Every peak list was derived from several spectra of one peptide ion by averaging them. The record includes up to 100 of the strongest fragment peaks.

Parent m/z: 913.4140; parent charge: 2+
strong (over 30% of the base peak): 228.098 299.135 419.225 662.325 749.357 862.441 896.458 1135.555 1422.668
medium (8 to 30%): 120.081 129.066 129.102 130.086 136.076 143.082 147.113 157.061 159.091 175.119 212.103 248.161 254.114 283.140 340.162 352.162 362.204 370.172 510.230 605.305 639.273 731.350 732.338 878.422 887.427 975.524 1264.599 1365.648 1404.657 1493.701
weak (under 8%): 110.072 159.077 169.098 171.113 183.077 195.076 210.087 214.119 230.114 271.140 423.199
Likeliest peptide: SCAAAGTEC[Carbamidomethyl]LISGWGNTK, probability 99%
Modified residues: carbamidomethylation on C9; Calculated mass: 1824.8135 Da; Explained intensity: 58%; Bond coverage: 14 of 17; Stretches of unproven order: S1-A4
Annotated peaks: 129.066 internal AG; 129.102 y1-H2O; 130.086 y1-NH3; 143.082 internal AA; 147.113 y1; 159.077 internal GT; 159.091 imm(W); 212.103 internal AGT-H2O; 214.119 internal AAA; 230.114 internal AGT; 248.161 y2; 271.140 internal AAAG; 362.204 y3; 419.225 y4; 605.305 y5; 662.325 y6; 731.350 y7-H2O; 732.338 y7-NH3; 749.357 y7; 862.441 y8; 975.524 y9; 1135.555 y10; 1264.599 y11; 1365.648 y12; 1404.657 y13-H2O; 1422.668 y13; 1493.701 y14

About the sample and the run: In terms of species, the sample is from Escherichia coli. Fragmentation used: HCD.